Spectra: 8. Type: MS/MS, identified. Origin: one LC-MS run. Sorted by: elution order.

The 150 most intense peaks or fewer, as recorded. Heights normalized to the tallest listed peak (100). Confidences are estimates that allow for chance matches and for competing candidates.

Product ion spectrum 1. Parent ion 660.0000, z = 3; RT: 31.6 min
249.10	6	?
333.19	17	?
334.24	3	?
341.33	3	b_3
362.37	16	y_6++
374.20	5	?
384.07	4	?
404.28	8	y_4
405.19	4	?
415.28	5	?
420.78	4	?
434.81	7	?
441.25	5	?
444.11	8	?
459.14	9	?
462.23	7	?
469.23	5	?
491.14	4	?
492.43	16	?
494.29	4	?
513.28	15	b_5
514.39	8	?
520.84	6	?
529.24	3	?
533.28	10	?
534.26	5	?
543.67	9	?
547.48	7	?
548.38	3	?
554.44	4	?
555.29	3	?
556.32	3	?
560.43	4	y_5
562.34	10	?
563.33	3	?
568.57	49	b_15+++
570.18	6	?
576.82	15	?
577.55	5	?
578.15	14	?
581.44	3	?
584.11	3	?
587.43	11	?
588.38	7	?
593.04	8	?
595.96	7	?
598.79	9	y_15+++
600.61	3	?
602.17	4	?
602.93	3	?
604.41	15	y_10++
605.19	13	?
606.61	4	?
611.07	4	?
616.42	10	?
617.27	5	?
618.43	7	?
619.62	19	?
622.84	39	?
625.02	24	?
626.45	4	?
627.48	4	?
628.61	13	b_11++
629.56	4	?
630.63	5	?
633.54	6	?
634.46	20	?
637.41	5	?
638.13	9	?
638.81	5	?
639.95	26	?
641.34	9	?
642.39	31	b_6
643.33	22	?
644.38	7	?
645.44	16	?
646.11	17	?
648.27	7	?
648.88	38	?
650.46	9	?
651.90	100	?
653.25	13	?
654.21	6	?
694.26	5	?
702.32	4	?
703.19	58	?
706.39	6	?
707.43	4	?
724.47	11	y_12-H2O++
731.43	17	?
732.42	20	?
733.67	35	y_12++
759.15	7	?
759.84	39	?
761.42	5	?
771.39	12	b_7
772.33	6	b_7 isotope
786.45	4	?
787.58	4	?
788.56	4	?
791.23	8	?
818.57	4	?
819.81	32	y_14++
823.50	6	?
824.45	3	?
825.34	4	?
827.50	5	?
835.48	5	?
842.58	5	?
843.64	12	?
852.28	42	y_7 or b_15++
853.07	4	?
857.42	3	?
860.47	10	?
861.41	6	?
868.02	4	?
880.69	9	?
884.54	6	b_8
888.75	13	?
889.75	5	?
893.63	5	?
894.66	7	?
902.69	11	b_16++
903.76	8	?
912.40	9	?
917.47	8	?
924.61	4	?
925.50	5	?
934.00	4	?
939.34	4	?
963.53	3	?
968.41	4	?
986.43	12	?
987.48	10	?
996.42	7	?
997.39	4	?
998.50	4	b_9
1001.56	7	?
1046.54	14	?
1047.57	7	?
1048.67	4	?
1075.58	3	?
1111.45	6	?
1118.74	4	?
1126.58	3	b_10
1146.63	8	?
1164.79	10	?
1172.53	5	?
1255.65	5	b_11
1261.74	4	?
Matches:
1) IARGDEELNQEYRGATR: almost certain, 99%

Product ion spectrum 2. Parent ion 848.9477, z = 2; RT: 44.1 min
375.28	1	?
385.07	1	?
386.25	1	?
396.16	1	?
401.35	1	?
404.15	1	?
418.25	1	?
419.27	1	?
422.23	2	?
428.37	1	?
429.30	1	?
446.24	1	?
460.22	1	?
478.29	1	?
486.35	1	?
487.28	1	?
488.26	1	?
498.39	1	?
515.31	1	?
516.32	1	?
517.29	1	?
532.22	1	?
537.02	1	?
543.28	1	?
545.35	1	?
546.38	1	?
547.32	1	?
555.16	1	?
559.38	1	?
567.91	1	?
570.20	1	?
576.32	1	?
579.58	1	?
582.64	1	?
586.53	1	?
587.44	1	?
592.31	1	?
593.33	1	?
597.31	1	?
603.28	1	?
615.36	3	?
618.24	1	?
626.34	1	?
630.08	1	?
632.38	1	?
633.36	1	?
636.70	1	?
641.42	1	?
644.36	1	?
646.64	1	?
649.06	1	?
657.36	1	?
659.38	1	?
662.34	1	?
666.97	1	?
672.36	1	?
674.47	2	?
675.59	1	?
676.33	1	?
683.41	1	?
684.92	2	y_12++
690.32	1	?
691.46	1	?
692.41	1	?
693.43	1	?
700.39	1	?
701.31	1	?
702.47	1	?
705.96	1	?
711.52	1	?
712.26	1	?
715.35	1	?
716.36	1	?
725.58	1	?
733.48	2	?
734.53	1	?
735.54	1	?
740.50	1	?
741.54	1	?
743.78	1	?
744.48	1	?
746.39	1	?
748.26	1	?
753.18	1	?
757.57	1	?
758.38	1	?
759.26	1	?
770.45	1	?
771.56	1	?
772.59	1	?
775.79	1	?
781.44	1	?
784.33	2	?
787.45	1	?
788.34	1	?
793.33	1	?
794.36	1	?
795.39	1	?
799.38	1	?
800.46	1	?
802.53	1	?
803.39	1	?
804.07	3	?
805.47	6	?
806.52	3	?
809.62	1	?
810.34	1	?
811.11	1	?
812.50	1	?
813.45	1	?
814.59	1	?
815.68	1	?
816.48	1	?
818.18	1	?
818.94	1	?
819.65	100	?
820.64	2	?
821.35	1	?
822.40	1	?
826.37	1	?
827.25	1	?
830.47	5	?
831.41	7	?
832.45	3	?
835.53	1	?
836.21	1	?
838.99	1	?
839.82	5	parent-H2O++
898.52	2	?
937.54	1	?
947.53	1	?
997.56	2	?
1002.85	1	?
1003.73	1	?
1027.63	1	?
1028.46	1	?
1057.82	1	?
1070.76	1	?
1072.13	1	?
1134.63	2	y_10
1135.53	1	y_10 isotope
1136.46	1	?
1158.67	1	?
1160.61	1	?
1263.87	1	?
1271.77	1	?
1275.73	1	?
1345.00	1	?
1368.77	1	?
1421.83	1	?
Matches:
1) TNLPHHVVVYDFGAK: highly likely, 90%

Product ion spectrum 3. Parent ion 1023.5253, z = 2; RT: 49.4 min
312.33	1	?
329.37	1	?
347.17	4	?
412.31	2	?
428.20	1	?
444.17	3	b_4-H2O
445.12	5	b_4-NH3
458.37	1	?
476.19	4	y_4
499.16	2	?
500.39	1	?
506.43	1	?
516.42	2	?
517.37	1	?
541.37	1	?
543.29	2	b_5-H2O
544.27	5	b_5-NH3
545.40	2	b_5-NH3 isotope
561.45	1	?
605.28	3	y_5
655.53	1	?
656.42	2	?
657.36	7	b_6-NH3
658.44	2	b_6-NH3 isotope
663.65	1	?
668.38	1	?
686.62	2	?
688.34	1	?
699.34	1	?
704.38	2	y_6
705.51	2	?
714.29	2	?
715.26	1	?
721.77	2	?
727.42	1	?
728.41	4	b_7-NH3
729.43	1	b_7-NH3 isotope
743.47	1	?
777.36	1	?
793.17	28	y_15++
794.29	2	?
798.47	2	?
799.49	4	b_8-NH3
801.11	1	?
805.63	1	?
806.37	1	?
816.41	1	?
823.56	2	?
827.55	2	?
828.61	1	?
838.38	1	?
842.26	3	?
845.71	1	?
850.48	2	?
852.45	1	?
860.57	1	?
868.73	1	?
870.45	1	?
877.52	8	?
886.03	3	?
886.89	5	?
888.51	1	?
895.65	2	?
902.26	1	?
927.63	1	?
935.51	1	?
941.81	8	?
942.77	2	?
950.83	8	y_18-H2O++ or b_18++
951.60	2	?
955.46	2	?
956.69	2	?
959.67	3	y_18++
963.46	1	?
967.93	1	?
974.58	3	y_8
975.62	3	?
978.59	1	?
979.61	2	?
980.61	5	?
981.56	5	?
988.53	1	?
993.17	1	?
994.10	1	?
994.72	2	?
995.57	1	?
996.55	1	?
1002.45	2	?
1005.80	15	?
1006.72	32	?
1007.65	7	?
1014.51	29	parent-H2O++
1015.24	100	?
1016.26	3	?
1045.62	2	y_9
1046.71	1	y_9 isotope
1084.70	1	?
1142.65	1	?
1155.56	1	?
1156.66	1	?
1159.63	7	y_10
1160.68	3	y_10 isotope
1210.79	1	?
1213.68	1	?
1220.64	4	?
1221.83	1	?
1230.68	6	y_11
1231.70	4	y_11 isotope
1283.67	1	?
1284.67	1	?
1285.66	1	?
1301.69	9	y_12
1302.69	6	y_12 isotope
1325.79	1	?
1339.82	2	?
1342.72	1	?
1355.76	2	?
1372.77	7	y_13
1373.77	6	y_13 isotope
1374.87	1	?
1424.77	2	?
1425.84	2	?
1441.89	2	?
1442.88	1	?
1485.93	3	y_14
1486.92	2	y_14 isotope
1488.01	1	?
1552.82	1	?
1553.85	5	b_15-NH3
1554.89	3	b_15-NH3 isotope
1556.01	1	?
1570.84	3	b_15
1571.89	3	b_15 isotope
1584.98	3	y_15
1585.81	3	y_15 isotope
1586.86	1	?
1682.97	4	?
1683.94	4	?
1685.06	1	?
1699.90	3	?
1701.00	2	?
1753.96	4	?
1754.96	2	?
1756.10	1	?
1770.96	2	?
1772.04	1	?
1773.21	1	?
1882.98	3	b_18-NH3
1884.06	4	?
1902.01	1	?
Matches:
1) QFADVLAAANANRVEEAEK: almost certain, 99%

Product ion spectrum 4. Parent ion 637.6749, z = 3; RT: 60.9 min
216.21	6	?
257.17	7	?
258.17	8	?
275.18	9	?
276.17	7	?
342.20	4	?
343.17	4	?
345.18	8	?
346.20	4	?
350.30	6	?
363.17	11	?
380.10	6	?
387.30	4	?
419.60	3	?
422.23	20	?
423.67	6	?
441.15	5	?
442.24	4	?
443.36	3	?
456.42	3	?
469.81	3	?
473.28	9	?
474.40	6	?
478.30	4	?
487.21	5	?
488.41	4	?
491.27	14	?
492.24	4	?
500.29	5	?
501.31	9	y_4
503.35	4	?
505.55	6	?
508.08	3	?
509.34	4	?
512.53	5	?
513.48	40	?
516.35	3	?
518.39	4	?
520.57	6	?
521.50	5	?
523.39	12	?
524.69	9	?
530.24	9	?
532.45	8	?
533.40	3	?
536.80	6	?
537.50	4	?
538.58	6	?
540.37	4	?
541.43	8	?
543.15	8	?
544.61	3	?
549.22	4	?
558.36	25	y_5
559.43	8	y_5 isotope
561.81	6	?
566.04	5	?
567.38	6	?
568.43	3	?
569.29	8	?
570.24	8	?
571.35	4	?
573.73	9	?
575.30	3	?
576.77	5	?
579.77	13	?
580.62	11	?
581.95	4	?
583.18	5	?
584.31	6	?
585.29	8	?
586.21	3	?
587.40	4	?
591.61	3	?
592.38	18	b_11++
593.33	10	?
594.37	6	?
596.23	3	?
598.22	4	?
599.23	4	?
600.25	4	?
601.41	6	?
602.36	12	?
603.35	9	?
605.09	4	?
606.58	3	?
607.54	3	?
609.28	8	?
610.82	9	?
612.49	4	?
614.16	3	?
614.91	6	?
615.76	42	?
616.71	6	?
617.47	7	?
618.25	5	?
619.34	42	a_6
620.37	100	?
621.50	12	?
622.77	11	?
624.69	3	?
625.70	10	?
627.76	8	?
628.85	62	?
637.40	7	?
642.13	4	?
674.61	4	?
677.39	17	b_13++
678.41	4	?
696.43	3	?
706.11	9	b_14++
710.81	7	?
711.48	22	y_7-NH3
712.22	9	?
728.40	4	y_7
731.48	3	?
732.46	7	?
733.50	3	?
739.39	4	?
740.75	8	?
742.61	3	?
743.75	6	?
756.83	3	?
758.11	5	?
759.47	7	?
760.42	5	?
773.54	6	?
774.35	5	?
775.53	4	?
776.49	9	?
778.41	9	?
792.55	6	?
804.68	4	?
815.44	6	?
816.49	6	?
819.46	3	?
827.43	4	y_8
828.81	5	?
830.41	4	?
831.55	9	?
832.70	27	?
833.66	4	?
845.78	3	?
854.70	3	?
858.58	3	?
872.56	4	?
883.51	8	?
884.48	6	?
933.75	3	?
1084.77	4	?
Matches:
1) MATDLDLPVQVVAGPTQR: highly likely, 90%

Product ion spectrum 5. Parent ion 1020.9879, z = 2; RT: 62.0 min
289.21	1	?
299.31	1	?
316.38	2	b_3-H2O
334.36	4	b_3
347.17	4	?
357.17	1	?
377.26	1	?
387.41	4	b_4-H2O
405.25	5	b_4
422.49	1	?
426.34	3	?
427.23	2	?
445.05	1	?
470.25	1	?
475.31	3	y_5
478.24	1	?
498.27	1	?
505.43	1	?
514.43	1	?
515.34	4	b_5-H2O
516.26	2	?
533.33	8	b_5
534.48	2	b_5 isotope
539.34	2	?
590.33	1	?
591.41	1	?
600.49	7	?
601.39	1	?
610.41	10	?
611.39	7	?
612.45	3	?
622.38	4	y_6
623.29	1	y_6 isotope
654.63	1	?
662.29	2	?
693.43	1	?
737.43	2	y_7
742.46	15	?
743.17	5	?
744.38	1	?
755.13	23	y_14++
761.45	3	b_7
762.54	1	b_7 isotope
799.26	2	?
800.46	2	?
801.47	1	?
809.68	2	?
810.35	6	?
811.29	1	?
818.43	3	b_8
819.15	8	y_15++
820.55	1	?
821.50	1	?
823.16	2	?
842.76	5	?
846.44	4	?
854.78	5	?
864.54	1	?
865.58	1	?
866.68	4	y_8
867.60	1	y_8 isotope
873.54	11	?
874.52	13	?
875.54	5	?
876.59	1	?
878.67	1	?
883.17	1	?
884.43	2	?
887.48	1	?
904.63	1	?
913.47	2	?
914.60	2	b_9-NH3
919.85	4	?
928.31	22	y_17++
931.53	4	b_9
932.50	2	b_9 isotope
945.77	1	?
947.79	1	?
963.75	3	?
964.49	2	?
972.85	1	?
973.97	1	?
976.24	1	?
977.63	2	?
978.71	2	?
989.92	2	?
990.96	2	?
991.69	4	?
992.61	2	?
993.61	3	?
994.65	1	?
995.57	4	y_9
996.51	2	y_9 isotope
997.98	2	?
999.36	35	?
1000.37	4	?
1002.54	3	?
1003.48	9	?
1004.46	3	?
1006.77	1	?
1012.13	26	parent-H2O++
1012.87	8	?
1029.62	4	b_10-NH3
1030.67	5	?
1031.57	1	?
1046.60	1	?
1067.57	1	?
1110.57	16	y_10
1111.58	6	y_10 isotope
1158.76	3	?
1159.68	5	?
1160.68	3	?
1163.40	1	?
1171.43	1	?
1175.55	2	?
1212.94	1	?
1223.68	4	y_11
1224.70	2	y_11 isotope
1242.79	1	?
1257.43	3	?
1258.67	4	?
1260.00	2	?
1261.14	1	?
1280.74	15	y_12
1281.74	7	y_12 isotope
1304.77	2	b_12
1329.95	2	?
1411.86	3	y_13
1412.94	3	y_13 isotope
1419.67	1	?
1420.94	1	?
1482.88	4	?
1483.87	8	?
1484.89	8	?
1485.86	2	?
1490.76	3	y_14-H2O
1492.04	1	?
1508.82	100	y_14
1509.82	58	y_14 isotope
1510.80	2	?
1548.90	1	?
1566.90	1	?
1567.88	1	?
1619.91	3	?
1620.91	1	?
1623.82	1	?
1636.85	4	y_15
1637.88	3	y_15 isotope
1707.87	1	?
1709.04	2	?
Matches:
1) SVFAQPMGLDEEDFGGTLK: almost certain, 99%

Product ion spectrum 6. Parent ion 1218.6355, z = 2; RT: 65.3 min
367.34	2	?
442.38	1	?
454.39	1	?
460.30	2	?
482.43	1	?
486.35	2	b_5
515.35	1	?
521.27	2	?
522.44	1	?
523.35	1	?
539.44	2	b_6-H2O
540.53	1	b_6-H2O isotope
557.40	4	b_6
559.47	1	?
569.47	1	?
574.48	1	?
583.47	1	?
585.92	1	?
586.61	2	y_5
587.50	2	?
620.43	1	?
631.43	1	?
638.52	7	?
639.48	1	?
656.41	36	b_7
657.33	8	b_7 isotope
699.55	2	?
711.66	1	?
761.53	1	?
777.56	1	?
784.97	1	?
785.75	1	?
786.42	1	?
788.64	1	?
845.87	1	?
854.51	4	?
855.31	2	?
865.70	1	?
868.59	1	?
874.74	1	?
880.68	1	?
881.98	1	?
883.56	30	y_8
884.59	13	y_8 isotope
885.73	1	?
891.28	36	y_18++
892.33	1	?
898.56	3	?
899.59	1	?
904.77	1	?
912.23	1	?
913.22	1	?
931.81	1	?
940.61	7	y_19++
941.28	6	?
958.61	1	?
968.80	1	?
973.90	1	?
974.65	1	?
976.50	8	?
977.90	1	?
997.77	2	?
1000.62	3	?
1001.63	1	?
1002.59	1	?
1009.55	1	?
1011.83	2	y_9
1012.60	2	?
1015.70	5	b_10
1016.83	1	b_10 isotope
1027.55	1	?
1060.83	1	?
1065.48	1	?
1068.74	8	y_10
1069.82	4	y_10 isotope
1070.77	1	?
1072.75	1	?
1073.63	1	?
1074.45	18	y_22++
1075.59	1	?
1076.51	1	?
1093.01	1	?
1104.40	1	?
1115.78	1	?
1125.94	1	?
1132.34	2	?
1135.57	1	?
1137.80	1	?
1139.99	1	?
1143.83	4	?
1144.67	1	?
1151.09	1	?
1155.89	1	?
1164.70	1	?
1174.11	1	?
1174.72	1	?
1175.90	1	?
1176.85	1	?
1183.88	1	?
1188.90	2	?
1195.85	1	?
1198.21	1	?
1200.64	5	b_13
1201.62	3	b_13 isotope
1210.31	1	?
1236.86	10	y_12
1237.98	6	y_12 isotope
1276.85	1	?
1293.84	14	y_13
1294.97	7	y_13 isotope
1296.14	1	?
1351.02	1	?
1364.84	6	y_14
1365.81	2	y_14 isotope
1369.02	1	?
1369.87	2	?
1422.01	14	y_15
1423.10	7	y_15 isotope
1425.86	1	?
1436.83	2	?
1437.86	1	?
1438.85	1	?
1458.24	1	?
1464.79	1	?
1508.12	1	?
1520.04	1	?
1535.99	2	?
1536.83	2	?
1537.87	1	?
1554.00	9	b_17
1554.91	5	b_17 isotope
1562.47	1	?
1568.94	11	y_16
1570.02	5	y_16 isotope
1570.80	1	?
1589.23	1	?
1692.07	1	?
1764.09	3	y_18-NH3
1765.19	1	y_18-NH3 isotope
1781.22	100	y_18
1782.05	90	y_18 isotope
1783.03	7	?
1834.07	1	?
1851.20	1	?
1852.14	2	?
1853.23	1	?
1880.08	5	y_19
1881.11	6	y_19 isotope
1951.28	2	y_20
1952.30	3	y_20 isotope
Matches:
1) SSDPVAVPDFGAGPAGQPSIAQIVR: almost certain, 99%

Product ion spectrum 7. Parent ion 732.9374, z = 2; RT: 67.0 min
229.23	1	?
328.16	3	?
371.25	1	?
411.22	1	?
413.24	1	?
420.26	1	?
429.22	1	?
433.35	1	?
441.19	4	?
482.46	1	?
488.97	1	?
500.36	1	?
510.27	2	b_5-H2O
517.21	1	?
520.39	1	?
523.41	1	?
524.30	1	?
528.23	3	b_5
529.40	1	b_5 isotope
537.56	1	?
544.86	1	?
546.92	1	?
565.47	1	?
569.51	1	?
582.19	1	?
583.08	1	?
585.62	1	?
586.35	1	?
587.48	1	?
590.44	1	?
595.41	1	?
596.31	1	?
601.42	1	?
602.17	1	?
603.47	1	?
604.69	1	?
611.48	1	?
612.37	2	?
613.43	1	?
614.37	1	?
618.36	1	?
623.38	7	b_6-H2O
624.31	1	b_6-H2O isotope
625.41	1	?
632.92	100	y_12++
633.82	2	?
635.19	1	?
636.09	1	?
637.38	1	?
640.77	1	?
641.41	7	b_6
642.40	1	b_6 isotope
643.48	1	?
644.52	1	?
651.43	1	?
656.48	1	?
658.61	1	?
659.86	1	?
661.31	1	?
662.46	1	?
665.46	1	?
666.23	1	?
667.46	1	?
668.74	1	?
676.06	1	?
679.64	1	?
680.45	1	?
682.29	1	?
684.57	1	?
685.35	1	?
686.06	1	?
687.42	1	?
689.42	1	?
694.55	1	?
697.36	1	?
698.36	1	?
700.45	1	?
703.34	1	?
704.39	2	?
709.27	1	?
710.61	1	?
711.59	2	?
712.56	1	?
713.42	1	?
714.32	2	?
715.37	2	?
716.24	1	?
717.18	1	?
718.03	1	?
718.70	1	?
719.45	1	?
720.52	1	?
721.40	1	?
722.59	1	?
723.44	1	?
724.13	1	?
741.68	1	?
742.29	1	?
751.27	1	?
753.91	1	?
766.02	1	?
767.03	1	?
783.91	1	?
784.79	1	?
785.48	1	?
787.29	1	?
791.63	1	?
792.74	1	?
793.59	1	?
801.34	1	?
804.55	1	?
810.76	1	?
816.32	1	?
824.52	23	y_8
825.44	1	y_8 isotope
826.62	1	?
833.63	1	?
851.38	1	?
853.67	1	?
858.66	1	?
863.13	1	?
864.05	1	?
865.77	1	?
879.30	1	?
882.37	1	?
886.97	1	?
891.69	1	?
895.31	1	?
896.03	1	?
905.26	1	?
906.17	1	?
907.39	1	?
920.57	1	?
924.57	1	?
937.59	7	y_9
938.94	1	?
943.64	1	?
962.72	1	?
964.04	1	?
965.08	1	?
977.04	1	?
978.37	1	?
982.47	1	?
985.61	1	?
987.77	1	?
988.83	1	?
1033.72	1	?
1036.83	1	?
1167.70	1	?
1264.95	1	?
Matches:
1) TVPMVIPLPAVTAR: highly likely, 90%

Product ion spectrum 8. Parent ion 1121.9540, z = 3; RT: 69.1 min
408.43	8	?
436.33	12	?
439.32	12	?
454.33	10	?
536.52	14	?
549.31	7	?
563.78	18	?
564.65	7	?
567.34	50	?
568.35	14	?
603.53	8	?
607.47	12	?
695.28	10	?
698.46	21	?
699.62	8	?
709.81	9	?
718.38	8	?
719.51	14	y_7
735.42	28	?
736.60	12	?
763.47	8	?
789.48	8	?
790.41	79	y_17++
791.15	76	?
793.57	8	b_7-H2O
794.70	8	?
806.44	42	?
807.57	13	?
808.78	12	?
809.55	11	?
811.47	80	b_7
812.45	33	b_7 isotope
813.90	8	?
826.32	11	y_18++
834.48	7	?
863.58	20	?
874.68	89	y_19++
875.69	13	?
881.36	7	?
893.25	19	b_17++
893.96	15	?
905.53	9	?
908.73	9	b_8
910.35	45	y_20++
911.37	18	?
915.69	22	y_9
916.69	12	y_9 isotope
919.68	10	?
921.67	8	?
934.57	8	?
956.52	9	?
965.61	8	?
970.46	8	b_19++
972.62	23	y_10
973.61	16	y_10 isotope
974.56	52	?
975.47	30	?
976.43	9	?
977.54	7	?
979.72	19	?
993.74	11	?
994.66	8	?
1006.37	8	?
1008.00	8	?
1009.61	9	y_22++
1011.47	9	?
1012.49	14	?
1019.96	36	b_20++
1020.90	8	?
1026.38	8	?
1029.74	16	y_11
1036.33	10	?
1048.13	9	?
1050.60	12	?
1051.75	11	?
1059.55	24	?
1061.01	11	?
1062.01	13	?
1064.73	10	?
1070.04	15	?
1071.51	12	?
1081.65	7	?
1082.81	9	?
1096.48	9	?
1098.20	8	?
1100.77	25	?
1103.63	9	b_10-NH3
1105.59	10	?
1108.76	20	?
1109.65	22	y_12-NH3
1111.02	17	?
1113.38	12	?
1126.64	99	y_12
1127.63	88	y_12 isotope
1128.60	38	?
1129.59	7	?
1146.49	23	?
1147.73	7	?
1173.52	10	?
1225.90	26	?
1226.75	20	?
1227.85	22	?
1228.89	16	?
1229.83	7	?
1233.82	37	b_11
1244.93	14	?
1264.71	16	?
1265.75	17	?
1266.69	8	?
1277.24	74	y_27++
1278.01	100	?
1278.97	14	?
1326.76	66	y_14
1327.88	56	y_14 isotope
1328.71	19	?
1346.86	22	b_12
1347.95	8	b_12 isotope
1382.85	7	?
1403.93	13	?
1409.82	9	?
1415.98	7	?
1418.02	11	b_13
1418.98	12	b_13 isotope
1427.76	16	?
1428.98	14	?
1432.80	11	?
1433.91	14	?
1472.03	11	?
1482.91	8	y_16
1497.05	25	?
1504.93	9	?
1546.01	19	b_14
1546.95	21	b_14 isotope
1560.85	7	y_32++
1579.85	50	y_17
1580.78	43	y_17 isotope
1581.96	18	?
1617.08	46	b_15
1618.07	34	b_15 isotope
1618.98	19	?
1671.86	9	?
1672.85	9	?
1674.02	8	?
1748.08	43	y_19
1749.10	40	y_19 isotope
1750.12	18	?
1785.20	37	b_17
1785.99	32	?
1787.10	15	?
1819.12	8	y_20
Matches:
1) LMKPLEVPPDLLAQAPAPGVTVPGGPVSASEVAR: highly likely, 90%

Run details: Organism(s): Acidithiobacillus caldus. Acetone-precipitated proteins dissolved in urea/thiourea, reduced with DTT, alkylated with iodoacetamide, digested with LysC then trypsin, desalted on STAGE tips; nano-LC with a 180 min gradient, Orbitrap MS/MS, positive mode, data-dependent acquisition. Proteolysis was carried out with trypsin. The instrument was LTQ Orbitrap Elite, and the fragmentation method was CID. Fragment m/z values are accurate only to about 0.5.